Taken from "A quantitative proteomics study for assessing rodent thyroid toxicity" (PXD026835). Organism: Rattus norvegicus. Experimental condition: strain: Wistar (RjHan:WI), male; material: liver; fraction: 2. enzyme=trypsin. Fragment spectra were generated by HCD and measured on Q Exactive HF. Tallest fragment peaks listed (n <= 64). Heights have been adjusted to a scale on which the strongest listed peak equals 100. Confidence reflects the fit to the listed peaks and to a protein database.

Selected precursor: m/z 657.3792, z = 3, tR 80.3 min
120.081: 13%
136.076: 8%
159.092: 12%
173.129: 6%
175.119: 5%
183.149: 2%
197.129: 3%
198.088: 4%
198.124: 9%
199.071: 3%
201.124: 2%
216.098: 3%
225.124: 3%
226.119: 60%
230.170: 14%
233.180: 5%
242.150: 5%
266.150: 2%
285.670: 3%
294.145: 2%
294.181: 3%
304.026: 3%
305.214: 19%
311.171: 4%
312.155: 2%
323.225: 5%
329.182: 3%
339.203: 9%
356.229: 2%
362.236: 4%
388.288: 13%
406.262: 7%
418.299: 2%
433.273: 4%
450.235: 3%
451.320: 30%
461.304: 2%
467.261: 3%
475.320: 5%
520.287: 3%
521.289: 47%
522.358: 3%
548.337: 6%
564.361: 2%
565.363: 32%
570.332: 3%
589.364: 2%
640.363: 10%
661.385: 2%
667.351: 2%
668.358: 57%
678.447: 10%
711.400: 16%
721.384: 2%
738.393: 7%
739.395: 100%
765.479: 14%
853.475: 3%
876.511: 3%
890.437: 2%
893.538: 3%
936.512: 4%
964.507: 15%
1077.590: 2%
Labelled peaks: 451.320 y1 | 565.363 y2 | 678.447 y3 | 765.479 y4 | 893.538 y5 | 406.262 b1 | 521.289 b2 | 668.358 b3 | 739.395 b4 | 964.507 b6 | 1077.590 b7 | 548.337 y2-NH3 | 876.511 y5-NH3 | 721.384 b4-H2O | 640.363 a3 | 711.400 a4 | 936.512 a6 | 173.129 int. SL-CO | 198.088 int. QS-H2O | 198.124 int. PQ-CO | 201.124 int. SL | 216.098 int. QS | 226.119 int. PQ | 242.150 int. QL | 311.171 int. LQS-H2O | 329.182 int. LQS | 339.203 int. PQL | 467.261 int. PQLQ | 120.081 F immonium | 305.214 cleaved tag
Likeliest peptide: (tmtpro)-TDFAPQLQSLNK(tmtpro) [near certain]
Molecular formula: C76[13C]14H146N18[15N]4O26; Monoisotopic mass: 1969.1130 Da; Mass error: +1.4 ppm; Matched intensity: 78%; Cleavages seen: 10 of 11; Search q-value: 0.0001; Protein's organism: Rattus norvegicus; Neutral mass: 1969.116 Da; Residues the ladder does not order: P5-Q6